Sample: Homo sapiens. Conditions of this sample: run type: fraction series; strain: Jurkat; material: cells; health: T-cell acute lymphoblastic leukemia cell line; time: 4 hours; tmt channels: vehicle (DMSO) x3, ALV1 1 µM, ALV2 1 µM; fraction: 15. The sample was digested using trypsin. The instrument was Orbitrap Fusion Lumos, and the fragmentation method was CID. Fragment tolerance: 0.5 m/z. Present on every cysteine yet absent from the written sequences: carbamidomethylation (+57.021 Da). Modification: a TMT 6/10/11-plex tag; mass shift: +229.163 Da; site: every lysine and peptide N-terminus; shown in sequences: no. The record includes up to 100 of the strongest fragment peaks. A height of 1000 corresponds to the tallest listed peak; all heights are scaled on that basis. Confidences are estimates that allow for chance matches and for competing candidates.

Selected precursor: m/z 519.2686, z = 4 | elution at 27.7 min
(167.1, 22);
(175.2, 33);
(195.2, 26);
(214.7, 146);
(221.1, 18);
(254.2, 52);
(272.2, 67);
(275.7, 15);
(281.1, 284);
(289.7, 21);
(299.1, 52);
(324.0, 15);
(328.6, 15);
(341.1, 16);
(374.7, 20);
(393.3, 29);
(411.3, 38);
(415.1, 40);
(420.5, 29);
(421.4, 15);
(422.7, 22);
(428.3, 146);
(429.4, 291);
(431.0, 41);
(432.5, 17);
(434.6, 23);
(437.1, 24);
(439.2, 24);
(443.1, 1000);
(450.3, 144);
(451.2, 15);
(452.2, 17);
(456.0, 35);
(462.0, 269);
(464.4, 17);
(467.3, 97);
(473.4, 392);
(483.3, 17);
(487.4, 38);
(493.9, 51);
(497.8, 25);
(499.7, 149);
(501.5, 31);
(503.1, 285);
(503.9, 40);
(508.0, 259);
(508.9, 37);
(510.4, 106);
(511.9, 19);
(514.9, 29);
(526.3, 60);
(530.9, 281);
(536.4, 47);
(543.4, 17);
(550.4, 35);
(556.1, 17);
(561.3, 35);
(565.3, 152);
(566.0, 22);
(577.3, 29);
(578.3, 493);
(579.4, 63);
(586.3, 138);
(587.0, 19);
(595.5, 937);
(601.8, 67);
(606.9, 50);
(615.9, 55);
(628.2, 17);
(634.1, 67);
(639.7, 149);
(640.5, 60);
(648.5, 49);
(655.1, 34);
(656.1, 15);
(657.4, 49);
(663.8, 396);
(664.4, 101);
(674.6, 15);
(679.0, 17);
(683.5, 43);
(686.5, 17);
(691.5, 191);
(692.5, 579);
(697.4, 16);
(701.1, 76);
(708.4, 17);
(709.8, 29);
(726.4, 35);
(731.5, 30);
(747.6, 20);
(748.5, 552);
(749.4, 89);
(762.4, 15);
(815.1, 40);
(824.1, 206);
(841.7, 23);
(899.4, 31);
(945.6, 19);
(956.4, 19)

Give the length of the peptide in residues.
Length: 16 residues.

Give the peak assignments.
175.2,y1 +R
272.2,y2 +P
428.3,y3 +R
214.7,y3^2+
945.6,y8
473.4,y8^2+
530.9,y9^2+ +D
595.5,y10^2+ +E
663.8,y11^2+ +H
692.5,y12^2+ +G
462.0,y12^3+
499.7,y13^3+ +L
393.3,b1 +Y
450.3,b2 +G
578.3,b3 +Q
691.5,b4 +L
748.5,b5 +G
508.0,b7^2+ +HE
565.3,b8^2+ +D
615.9,b9^2+ +T
824.1,b13^2+
411.3,y3-NH3
526.3,y4-NH3
726.4,y6-NH3
586.3,y10-H2O^2+
731.5,b5-NH3
550.4,a3
443.1,y11^3+ or b6^2+
451.2,b2 isotope
579.4,b3 isotope
749.4,b5 isotope

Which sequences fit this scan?
1. YGQLGHEDTTSLDRPR [0.99]

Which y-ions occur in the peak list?
y1, y2, y3, y8, y9, y10, y11, y12 and y13.

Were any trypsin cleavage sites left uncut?
There are none.